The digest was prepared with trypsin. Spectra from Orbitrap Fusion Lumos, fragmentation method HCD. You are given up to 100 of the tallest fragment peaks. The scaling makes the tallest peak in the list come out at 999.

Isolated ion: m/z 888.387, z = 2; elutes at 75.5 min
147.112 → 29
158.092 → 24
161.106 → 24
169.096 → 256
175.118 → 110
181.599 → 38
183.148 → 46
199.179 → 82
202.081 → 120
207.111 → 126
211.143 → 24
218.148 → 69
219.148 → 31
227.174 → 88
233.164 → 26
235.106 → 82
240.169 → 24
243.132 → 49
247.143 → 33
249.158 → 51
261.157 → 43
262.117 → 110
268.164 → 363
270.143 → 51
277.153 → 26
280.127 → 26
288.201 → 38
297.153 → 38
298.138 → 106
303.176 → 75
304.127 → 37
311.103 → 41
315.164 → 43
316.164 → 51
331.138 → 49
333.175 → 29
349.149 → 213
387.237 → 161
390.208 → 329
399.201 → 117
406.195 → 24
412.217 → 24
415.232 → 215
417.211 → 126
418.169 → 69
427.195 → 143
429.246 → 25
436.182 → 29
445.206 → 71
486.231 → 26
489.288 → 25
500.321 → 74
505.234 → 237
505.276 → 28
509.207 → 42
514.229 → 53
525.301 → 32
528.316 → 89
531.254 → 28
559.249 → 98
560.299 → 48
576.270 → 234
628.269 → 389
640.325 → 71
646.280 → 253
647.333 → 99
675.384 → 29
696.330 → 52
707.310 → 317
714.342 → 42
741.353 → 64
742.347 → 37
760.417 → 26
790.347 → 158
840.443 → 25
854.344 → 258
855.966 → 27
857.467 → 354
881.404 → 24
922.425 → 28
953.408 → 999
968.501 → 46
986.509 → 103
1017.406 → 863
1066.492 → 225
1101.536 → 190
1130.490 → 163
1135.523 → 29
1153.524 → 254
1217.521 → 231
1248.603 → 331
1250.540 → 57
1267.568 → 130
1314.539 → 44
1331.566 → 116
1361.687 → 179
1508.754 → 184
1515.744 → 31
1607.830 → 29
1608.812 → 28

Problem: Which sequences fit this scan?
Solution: [Gln->pyro-Glu]-QVSFNSIYM[Oxidation]MADSGAR
How sure: secure

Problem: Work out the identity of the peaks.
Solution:
y1-NH3	158.092
y1	175.118
a3	270.143
b3-H2O	280.127
internal NSI-H2O	297.153
b3	298.138
y3	303.176
internal NSI	315.164
internal SFN-H2O	331.138
internal SFN	349.149
y4	390.208
a4	417.211
b4-H2O	427.195
internal SFNS	436.182
b4	445.206
y5	505.234
y9 2+	509.207
a5	531.254
b5	559.249
y6	576.270
b6-H2O	628.269
b6	646.280
y7	707.310
b7-H2O	741.353
y8-CH4SO	790.347
y8	854.344
b8	922.425
y9-CH4SO	953.408
y9	1017.406
y10-CH4SO	1066.492
y10	1130.490
y11-CH4SO	1153.524
y11	1217.521
y12-CH4SO	1267.568
y12-NH3	1314.539
y12	1331.566

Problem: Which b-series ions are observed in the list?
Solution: b3, b4, b5, b6 and b8.